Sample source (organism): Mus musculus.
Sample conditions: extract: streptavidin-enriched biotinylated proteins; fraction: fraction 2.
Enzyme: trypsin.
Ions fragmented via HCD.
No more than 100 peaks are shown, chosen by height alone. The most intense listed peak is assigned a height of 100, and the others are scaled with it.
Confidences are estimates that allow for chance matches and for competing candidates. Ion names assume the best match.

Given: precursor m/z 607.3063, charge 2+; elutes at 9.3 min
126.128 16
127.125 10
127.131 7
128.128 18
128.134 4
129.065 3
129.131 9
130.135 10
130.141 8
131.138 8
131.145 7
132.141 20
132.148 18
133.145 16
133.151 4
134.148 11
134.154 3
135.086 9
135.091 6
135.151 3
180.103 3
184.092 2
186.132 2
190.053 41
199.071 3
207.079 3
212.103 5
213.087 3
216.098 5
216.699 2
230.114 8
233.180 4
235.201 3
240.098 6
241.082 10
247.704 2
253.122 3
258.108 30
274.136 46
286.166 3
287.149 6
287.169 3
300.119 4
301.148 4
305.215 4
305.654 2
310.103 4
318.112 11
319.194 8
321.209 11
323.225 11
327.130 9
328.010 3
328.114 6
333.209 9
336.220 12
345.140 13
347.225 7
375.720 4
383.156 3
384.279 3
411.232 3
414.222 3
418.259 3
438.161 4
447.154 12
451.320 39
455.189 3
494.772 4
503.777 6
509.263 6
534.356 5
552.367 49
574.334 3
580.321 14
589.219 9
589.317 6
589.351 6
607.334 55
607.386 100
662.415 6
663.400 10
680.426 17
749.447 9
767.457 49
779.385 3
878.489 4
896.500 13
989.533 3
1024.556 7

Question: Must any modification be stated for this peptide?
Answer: Yes, this peptide has acetylation on the N-terminus, oxidation on M1 and a TMTpro tag on K7.

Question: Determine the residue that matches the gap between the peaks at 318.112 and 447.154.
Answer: Delta = 129.042; match: glutamate (E) (residue mass 129.043).

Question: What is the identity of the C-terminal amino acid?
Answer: Lysine, K.

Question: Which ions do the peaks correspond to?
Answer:
m/z 451.320: y1
m/z 552.367: y2
m/z 680.426: y3
m/z 767.457: y4
m/z 896.500: y5
m/z 1024.556: y6
m/z 190.053: b1
m/z 318.112: b2
m/z 447.154: b3
m/z 534.356: y2-H2O
m/z 662.415: y3-H2O
m/z 663.400: y3-NH3
m/z 749.447: y4-H2O
m/z 375.720: y4-NH3++
m/z 878.489: y5-H2O
m/z 503.777: y6-H2O++
m/z 383.156: b3-CH4SO
m/z 212.103: internal-QT-H2O
m/z 216.098: internal-SQ
m/z 230.114: internal-QT
m/z 240.098: internal-QE-H2O
m/z 258.108: internal-QE
m/z 327.130: internal-QES-H2O
m/z 345.140: internal-QES
m/z 305.215: tag ion
m/z 126.128: tag reporter
m/z 127.125: tag reporter
m/z 127.131: tag reporter
m/z 128.128: tag reporter
m/z 128.134: tag reporter
m/z 129.131: tag reporter
m/z 130.135: tag reporter
m/z 130.141: tag reporter
m/z 131.138: tag reporter
m/z 131.145: tag reporter
m/z 132.141: tag reporter
m/z 132.148: tag reporter
m/z 133.145: tag reporter
m/z 133.151: tag reporter
m/z 134.148: tag reporter
m/z 134.154: tag reporter
m/z 135.151: tag reporter

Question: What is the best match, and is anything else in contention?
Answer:
1. (+42.01)-M(+15.99)QESQTK(+304.21) - near certain, 99%

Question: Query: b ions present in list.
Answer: b1, b2 and b3.

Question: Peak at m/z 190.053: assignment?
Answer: The annotation at m/z 190.053 is b1, which stands for the first residue (M), charge 1+.

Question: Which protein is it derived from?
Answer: Brefeldin A-inhibited guanine nucleotide-exchange protein 2 (Arfgef2, A2A5R2), residues 1 to 7.

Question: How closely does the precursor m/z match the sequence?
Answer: Referenced to the computed m/z of 607.3063, the error is 0.0 ppm.